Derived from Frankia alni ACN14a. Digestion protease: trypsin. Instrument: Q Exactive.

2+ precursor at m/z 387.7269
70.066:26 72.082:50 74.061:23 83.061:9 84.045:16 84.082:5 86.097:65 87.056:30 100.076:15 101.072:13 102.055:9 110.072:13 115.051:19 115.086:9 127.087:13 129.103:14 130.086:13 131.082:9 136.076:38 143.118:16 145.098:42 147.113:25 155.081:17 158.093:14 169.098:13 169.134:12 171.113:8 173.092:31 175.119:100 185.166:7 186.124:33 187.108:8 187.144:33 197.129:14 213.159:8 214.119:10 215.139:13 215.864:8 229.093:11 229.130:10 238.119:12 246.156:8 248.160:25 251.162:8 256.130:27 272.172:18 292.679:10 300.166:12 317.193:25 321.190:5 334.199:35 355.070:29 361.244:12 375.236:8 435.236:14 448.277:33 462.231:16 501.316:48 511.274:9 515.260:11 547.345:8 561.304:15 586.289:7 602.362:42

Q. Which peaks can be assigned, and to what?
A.
175.12  y1
246.16  y2
317.19  y3
501.32  y5
251.16  y5^2
602.36  y6
173.09  b2
158.09  y1-NH3
229.13  y2-NH3
300.17  y3-NH3
292.68  y6-H2O^2
155.08  b2-H2O
256.13  b3-H2O
145.10  a2
214.12  int AAA
74.06  imm(T)
86.10  imm(L/I)

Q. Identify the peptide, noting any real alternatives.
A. ATTLAAAR
Posterior probability: 0.98
Probably mixed in: GGNVSLTK/2 at m/z 388.22, with b2 115.05, y1 147.11, b3 229.09, y2 248.16, y3 361.24, y4 448.28, y5 547.35